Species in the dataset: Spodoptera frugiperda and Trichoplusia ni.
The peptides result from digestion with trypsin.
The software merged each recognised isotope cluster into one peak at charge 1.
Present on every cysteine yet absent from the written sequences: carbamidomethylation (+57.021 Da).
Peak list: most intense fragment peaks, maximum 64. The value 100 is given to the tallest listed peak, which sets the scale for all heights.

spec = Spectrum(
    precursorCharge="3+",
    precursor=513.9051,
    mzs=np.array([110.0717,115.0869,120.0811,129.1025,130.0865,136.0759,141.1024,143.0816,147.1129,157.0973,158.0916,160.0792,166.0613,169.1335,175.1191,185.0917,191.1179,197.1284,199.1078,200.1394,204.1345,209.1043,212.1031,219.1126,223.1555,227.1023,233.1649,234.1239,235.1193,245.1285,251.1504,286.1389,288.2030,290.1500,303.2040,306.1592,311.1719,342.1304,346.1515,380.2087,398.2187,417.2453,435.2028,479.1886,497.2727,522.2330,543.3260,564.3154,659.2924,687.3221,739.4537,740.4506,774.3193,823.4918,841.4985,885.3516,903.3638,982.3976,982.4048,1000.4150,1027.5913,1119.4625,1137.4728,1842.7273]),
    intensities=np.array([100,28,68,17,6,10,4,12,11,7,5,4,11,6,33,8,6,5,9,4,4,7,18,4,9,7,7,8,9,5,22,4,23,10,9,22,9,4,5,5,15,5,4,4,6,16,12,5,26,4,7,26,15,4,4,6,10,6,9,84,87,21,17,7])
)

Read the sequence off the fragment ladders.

Charge 3+ and m/z 513.9051 put the neutral mass of the precursor at 1538.693 Da.

y ladder, starting at 19.018 for water plus a proton, read from the C-terminus:
y1 175.1191: +156.1013 = R
y2 306.1592: +131.0401 = M
y3 435.2028: +129.0436 = E
y4 522.2330: +87.0302 = S
y5 659.2924: +137.0594 = H
y6 774.3193: +115.0269 = D
y7 903.3638: +129.0445 = E
y8 1000.4150: +97.0512 = P
y9 1137.4728: +137.0578 = H
From: last y ion; to: whole peptide (MH+); difference: 402.23 = an open gap

b ladder (N-terminus first), start = proton (1.007):
b2 143.0816: +142.0743 = maybe A + A
b3 290.1500: +147.0684 = F

Joining the ladders at b 290.1500 and y 1137.4728: 113.09 = L/I

Partial sequence: {142.0743}FLHPEDHSEMR. Read L as L or I.

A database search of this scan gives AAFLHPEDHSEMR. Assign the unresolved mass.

Gap 142.0743 -> AA (142.074)
Calculated mass 1538.694 Da; observed 1538.693 Da.

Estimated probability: 0.99
Ions assigned:
y1: 175.1191
y2: 306.1592
y3: 435.2028
y4: 522.2330
y5: 659.2924
y6: 774.3193
y7: 903.3638
y8: 1000.4150
y9: 1137.4728
b2: 143.0816
b3: 290.1500
y1-NH3: 158.0916
y7-H2O: 885.3516
y8-H2O: 982.4048
y9-H2O: 1119.4625
a2: 115.0869
int AF-CO: 191.1179
int PE-CO: 199.1078
int AF: 219.1126
int LH-CO: 223.1555
int PE: 227.1023
int HP: 235.1193
int LH: 251.1504
int PED: 342.1304
int FLH: 398.2187
int HPED: 479.1886
imm(H): 110.0717
imm(F): 120.0811